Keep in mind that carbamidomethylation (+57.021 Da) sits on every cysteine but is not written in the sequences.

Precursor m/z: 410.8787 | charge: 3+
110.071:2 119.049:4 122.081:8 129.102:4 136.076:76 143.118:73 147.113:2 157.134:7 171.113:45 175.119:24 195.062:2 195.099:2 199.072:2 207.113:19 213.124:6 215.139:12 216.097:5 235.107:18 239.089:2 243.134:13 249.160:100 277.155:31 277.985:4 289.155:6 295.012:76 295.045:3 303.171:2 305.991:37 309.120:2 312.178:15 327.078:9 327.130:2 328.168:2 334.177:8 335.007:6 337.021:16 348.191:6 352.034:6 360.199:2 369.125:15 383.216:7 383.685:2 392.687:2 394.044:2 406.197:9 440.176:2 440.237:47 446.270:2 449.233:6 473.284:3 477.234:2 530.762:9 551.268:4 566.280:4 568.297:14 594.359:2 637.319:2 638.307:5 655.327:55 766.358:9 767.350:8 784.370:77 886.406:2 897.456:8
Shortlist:
  VAYIESQGAHR (prob. 0.99)
Chemical formula: C53H83N17O17
Mass error: -0.8 ppm
Explained intensity: 75%
Source protein: Lysine-specific demethylase 4B (KDM4B, O94953)
Residues: 32-42
Protein's organism: Homo sapiens
Observed mass: 1229.614 Da
Order not fixed by the main ion series: none
Labelled peaks: y1 at 175.119; y2 at 312.178; y3 at 383.216; y4 at 440.237; y5 at 568.297; y6 at 655.327; y6²⁺ at 328.168; y7 at 784.370; y7²⁺ at 392.687; y8 at 897.456; y8²⁺ at 449.233; y9²⁺ at 530.762; y10²⁺ at 566.280; b2 at 171.113; b3 at 334.177; y5-NH3 at 551.268; y6-H2O at 637.319; y6-NH3 at 638.307; y7-H2O at 766.358; y7-NH3 at 767.350; y7-H2O²⁺ at 383.685; a2 at 143.118; AY-CO internal at 207.113; IE-CO internal at 215.139; SQ internal at 216.097; AY internal at 235.107; IE internal at 243.134; YI-CO internal at 249.160; YI internal at 277.155; AYI internal at 348.191; YIE internal at 406.197; AYIE internal at 477.234; immonium H at 110.071; immonium Y at 136.076

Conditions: The sample material stems from Homo sapiens. Peptide fragmentation: HCD.